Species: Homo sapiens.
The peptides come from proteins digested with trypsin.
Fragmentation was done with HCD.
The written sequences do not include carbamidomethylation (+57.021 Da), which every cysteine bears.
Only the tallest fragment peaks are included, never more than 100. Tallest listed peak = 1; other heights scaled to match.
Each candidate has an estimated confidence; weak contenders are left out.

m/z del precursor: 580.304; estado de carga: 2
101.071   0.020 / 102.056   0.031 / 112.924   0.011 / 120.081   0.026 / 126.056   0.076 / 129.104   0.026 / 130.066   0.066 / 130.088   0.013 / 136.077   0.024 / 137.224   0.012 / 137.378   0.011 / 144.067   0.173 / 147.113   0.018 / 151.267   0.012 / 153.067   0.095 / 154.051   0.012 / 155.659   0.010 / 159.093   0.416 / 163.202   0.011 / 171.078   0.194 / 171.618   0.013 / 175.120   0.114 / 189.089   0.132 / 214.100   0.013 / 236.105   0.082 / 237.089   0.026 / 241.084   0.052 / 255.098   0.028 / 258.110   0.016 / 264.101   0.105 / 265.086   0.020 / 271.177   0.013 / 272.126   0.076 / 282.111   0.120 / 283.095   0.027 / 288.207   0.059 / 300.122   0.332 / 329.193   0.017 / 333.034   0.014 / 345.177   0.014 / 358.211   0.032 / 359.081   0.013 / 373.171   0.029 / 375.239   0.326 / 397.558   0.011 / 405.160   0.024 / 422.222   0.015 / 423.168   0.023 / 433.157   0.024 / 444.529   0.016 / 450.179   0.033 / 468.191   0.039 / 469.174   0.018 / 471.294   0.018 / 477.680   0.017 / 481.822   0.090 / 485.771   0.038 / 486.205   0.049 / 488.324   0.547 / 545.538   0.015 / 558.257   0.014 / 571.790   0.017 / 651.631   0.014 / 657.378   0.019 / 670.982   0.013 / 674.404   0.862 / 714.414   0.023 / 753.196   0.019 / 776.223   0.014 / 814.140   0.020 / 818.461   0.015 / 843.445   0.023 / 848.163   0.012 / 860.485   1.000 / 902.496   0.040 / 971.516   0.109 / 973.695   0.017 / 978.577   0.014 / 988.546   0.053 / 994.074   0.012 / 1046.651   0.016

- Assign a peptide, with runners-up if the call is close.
  (ac)-EQWWLSLR (99%)

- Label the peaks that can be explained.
  Imm-Q 101.071, Imm-E 102.056, a1 144.067, Imm-W 159.093, y1 175.120, y2-NH3 271.177, a2 272.126, b2-H2O 282.111, b2-NH3 283.095, y2 288.207, b2 300.122, y5-NH3++ 329.193, internal WW-CO 345.177, y3-NH3 358.211, internal WW 373.171, y3 375.239, b3-H2O 468.191, b3-NH3 469.174, y4-NH3 471.294, y7-H2O++ 485.771, b3 486.205, y4 488.324, parent-NH3++ 571.790, y5-NH3 657.378, y5 674.404, y6 860.485, y7-NH3 971.516, y7 988.546

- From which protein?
  ATP-dependent 6-phosphofructokinase, liver type (PFKL, P17858), residues 738 to 745.

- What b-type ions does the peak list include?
  b2 and b3.

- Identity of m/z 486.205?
  The signal at m/z 486.205 is annotated b3: the first 3 residues (EQW), charge 1+.

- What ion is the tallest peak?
  The peak at m/z 860.485 comes from y6, that is, the last 6 residues (WWLSLR), charge 1+.